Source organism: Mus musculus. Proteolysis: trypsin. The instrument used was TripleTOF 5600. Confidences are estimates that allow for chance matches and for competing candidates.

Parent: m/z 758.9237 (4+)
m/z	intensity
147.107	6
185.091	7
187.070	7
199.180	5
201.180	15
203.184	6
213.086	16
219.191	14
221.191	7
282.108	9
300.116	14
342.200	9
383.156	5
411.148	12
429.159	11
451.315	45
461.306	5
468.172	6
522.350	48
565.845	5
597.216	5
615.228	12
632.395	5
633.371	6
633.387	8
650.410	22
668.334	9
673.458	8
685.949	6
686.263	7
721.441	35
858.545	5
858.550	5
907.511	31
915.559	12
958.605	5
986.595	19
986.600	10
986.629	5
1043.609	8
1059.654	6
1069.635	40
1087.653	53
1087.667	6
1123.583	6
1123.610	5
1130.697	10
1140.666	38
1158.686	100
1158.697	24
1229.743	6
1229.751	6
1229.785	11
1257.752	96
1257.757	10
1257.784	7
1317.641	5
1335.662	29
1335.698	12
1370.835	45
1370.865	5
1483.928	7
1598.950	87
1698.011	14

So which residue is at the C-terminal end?
Lysine, K.

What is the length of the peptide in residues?
It contains 24 residues.

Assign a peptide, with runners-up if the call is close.
[iTRAQ8plex]-RLVGQGATAVLLDVPDSEGEAQAK[iTRAQ8plex] - firm, 99%

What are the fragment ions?
y1 +K[iTRAQ8plex] at 451.315, y2 +A at 522.350, y3 +Q at 650.410, y4 +A at 721.441, y6 +GE at 907.511, y8 +SE at 1123.583, y10 +PD at 1335.662, y10^2 at 668.334, b1 +[iTRAQ8plex]-R at 461.306, b3 +LV at 673.458, b5 +GQ at 858.545, b6 +G at 915.559, b7 +A at 986.600, b8 +T at 1087.653, b9 +A at 1158.686, b10 +V at 1257.757, b11 +L at 1370.835, b12 +L at 1483.928, b13 +D at 1598.950, b14 +V at 1698.011, y3-H2O at 632.395, y3-NH3 at 633.387, y10-H2O at 1317.641, b8-H2O at 1069.635, b9-H2O at 1140.666, a7 at 958.605, a8 at 1059.654, a10 at 1229.751, int PD-CO at 185.091, int EG at 187.070, int PD at 213.086, int PDS-H2O at 282.108, int PDS at 300.116, int LLD at 342.200, int PDSE at 429.159

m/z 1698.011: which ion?
For m/z 1698.011, the assignment is b14: the first 14 residues (RLVGQGATAVLLDV), charge 1+.

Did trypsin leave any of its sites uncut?
The missed-cleavage count is 1, with no cut after R1.